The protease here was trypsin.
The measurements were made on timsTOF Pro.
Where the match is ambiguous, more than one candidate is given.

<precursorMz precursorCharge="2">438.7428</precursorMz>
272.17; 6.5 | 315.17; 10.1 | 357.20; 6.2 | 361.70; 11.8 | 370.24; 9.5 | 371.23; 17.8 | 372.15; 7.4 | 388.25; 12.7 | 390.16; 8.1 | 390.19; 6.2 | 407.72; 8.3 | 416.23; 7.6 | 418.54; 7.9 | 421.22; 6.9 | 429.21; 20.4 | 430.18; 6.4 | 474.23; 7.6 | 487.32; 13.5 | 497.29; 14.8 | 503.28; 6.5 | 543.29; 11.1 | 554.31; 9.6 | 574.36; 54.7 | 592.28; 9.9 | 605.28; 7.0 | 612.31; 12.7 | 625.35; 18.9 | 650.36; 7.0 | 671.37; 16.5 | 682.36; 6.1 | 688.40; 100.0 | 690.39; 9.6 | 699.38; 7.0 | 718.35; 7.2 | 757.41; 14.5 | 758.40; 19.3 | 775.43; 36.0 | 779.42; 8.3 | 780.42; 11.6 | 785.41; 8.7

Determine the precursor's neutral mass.
It is 875.471 Da, since (m/z − 1.00728) × 2 gives that value.

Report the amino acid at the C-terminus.
That is lysine (K).

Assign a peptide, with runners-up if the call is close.
TSNSVQIK - confident

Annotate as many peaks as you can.
315.17 = internal SVQ, 370.24 = y3-H2O, 371.23 = y3-NH3, 372.15 = b4-H2O, 388.25 = y3, 390.16 = b4, 429.21 = internal NSVQ, 487.32 = y4, 574.36 = y5, 671.37 = y6-NH3, 688.40 = y6, 757.41 = y7-H2O, 758.40 = y7-NH3, 775.43 = y7

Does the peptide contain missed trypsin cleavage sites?
It has none.

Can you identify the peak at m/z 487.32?
The ion observed at m/z 487.32 is y4. It represents the last 4 residues (VQIK), charge 1+.